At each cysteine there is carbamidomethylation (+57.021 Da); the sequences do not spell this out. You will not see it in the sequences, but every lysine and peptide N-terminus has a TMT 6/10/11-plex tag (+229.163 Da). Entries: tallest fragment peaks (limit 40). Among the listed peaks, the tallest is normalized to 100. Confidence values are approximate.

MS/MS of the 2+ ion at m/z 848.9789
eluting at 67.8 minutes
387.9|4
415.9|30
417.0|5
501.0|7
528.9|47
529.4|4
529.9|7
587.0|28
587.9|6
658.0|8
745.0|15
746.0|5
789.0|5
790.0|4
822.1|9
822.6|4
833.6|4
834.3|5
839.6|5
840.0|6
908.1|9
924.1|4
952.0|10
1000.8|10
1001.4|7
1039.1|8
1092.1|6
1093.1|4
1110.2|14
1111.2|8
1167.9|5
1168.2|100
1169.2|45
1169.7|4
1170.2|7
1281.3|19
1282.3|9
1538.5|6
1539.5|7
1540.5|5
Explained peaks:
m/z 387.9: a1
m/z 415.9: b1
m/z 417.0: b1 isotope
m/z 501.0: a2
m/z 528.9: b2
m/z 587.0: y3
m/z 587.9: y3 isotope
m/z 658.0: y4
m/z 745.0: y5
m/z 746.0: y5 isotope
m/z 789.0: b4
m/z 839.6: precursor-18^2
m/z 908.1: y6
m/z 924.1: a5
m/z 1039.1: b6
m/z 1092.1: b7-18
m/z 1093.1: b7-18 isotope
m/z 1110.2: b7
m/z 1111.2: b7 isotope
m/z 1168.2: y8
m/z 1169.2: y8 isotope
m/z 1281.3: y9
m/z 1282.3: y9 isotope
Putative peptide: WLPYYSAPNK
Match probability: 95%
Close rivals: none
Share of listed intensity explained: 79%; Cleavages seen: 6 of 9; Protein match: Papilin (PAPLN, O95428); Position in protein: 106-115; Organism: Homo sapiens; Observed mass: 1695.943 Da; Order not shown by the fragments: P3-Y4, P8-K10

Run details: In terms of species, the sample is from Homo sapiens. Conditions of this sample: material: lens capsule; fraction: 40% acetonitrile elution step. Protease used: trypsin. Peptides were fragmented with CID and the spectra were recorded on Orbitrap Fusion. Fragment masses are of low resolution, good to about 0.5 m/z.